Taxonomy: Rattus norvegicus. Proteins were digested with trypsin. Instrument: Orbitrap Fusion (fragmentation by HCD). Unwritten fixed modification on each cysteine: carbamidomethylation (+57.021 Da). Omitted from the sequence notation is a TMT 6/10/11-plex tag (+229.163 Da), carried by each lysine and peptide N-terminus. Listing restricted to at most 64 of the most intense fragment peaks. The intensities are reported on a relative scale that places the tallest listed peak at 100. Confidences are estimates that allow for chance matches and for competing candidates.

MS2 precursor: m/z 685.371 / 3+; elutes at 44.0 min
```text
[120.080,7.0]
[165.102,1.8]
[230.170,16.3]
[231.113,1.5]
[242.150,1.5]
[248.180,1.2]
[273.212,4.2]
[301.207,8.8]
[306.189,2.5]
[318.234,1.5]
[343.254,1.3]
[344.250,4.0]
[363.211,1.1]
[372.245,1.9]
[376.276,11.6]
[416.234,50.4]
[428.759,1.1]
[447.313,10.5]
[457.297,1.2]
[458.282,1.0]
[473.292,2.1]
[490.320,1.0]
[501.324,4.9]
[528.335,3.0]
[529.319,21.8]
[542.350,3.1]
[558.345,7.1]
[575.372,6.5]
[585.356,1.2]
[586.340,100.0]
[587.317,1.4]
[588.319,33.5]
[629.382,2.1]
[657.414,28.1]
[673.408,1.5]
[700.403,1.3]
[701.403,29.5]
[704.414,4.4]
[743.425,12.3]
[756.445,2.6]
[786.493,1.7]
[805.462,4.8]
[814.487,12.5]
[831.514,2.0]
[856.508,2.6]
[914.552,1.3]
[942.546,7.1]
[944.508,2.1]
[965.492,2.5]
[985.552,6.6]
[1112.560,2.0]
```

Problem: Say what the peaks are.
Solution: 120.08 -> imm(F), 230.17 -> whole tag, 273.21 -> a1, 301.21 -> b1, 344.25 -> a2, 372.25 -> b2, 376.28 -> y1, 447.31 -> y2, 473.29 -> b3, 558.35 -> y3-NH3, 575.37 -> y3, 588.32 -> b4, 673.41 -> a5, 701.40 -> b5, 704.41 -> y4, 786.49 -> a6, 805.46 -> y5, 814.49 -> b6, 914.55 -> a7, 942.55 -> b7, 965.49 -> y6, 1112.56 -> y7

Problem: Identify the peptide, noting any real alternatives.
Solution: AATDLLQFCTEQAK [99%]

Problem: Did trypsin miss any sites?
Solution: The peptide contains none.